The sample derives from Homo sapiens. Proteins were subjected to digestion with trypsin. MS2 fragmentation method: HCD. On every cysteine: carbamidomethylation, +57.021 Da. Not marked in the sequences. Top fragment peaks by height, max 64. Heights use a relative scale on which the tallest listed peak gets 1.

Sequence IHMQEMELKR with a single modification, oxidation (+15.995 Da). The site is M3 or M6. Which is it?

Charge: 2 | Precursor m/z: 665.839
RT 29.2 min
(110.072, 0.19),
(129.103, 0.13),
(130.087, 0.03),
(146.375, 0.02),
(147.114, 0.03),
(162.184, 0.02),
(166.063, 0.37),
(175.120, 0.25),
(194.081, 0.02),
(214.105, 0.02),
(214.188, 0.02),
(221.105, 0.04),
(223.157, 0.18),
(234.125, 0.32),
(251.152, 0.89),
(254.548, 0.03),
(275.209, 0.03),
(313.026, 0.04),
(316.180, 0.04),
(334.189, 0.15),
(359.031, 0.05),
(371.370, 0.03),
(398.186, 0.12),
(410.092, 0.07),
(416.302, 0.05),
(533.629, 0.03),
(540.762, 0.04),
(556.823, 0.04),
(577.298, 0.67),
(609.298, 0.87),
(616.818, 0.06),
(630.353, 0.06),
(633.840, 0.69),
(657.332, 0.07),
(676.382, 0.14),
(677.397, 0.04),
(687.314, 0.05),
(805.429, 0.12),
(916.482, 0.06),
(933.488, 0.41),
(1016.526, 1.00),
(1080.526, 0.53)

Agreement with y(5) at 676.382, y(6) at 805.429 and y(7) at 933.488 is found for M3 but not for M6. M3 is the modified position, so the peptide reads IHM[Oxidation]QEMELKR.

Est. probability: 99%
Assigned peaks: 175.12 [y(1)], 416.30 [y(3)], 676.38 [y(5)], 805.43 [y(6)], 933.49 [y(7)], 1080.53 [y(8)], 540.76 [y(8)++], 609.30 [y(9)++], 251.15 [b(2)], 398.19 [b(3)], 1016.53 [y(8)-CH4SO], 577.30 [y(9)-CH4SO++], 334.19 [b(3)-CH4SO], 223.16 [a(2)], 633.84 [p-CH4SO++], 657.33 [p-NH3++], 110.07 [Imm-H]